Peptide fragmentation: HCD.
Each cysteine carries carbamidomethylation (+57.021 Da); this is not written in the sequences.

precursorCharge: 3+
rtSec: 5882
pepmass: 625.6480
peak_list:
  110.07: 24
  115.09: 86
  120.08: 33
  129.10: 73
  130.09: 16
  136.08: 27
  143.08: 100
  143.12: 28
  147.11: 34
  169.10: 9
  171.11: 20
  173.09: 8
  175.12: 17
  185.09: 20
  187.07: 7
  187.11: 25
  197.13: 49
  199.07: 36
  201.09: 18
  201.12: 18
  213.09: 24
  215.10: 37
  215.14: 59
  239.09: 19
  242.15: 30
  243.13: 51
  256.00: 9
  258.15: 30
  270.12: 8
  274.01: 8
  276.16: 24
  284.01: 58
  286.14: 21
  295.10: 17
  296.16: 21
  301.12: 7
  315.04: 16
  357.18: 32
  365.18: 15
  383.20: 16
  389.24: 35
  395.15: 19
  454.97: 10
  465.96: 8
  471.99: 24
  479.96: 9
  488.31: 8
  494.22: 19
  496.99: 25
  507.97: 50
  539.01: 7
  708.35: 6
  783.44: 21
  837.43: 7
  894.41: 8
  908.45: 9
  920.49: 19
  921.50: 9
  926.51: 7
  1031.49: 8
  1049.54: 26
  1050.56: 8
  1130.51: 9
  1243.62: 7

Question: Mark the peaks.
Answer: y1 +K 147.11; y2 +E 276.16; y3 +L 389.24; y4 +V 488.31; y7 +SAH 783.44; y8 +H 920.49; y9 +E 1049.54; b2 +AA 143.08; b3 +V 242.15; b4 +D 357.18; y1-18 129.10; y1-17 130.09; y2-18 258.15; a2 115.09; int(AVD) 286.14; int(AVDP) 383.20; immonium H 110.07

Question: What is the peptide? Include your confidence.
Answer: AAVDPDSGLEHSAHVLEK (99%)

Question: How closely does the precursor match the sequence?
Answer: With a calculated m/z of 625.6463, the error comes to +2.8 ppm.